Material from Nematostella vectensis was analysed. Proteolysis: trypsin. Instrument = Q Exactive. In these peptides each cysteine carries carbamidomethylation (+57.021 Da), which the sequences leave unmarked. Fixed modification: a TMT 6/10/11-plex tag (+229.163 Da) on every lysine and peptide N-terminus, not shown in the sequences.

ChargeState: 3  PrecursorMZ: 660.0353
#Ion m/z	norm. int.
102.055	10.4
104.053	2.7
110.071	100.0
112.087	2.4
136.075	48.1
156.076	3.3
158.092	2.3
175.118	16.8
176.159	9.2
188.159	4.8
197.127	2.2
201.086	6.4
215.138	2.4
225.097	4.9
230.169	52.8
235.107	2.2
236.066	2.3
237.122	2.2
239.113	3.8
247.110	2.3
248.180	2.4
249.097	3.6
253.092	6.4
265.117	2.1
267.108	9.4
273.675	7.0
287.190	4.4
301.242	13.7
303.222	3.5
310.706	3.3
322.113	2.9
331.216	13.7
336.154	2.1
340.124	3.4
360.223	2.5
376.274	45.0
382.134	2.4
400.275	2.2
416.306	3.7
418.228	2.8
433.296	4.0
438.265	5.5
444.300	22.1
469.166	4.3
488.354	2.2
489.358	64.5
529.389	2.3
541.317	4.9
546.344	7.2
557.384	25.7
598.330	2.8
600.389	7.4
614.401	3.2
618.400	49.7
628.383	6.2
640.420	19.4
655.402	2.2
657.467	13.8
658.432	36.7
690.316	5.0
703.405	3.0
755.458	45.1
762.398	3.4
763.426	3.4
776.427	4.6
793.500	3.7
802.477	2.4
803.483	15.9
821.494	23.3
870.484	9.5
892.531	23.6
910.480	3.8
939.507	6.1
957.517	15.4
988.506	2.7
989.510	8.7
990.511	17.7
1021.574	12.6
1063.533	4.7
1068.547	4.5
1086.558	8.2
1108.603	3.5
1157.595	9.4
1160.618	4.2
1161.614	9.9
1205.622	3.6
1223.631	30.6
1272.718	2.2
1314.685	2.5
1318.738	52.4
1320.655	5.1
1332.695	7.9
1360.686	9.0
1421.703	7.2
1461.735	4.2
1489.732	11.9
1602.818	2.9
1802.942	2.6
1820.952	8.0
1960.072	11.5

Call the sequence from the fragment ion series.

Since the precursor at m/z 660.0353 has charge 3+, its neutral mass is 1977.084 Da.

y series read C-terminus first; origin at water plus a proton (19.018):
y1 376.274: +357.256 = K(+229.16)
y2 489.358: +113.084 = L/I
y3 618.400: +129.042 = E
y4 755.458: +137.058 = H
y5 870.484: +115.026 = D
y6 957.517: +87.033 = S
y7 1086.558: +129.041 = E
y8 1157.595: +71.037 = A
y9 1320.655: +163.060 = Y
y10 1421.703: +101.048 = T
From the final y ion to the whole peptide (MH+): 556.39 = an unresolved gap

b-ion ladder, read starting at the N-terminus, from a single proton (1.007):
b1 331.216: +330.209 = T with the terminal +229.16
b2 444.300: +113.084 = L/I
b3 557.384: +113.084 = L/I
b4 658.432: +101.048 = T
b5 821.494: +163.062 = Y
b6 892.531: +71.037 = A
b7 1021.574: +129.043 = E
b8 1108.603: +87.029 = S
b9 1223.631: +115.028 = D
b10 1360.686: +137.055 = H
b11 1489.732: +129.046 = E
b12 1602.818: +113.086 = L/I
Difference between MH+ less water and the last b ion: 357.26 = K(+229.16)

TIITYAESDHELK matches; calculated mass 1977.082 Da. The ladders do not distinguish L from I.

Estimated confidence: confident
Labelled peaks: 102.055 is immonium E; 110.071 is immonium H; 136.075 is immonium Y; 197.127 is internal IT-H2O; 201.086 is internal AE; 215.138 is internal IT; 225.097 is internal DH-CO; 230.169 is intact tag; 235.107 is internal YA; 237.122 is internal TY-CO; 239.113 is internal HE-CO; 249.097 is internal HE-H2O; 253.092 is internal DH; 265.117 is internal TY; 267.108 is internal HE; 303.222 is a(1); 322.113 is internal SDH-H2O; 331.216 is b(1); 336.154 is internal TYA; 340.124 is internal SDH; 376.274 is y(1); 382.134 is internal DHE; 416.306 is a(2); 444.300 is b(2); 469.166 is internal ESDH; 489.358 is y(2); 529.389 is a(3); 557.384 is b(3); 600.389 is y(3)-H2O; 618.400 is y(3); 640.420 is b(4)-H2O; 658.432 is b(4); 755.458 is y(4); 793.500 is a(5); 803.483 is b(5)-H2O; 821.494 is b(5); 870.484 is y(5); 892.531 is b(6); 939.507 is y(6)-H2O; 957.517 is y(6); 1021.574 is b(7); 1068.547 is y(7)-H2O; 1086.558 is y(7); 1108.603 is b(8); 1157.595 is y(8); 1205.622 is b(9)-H2O; 1223.631 is b(9); 1320.655 is y(9); 1332.695 is a(10); 1360.686 is b(10); 1421.703 is y(10); 1461.735 is a(11); 1489.732 is b(11); 1602.818 is b(12)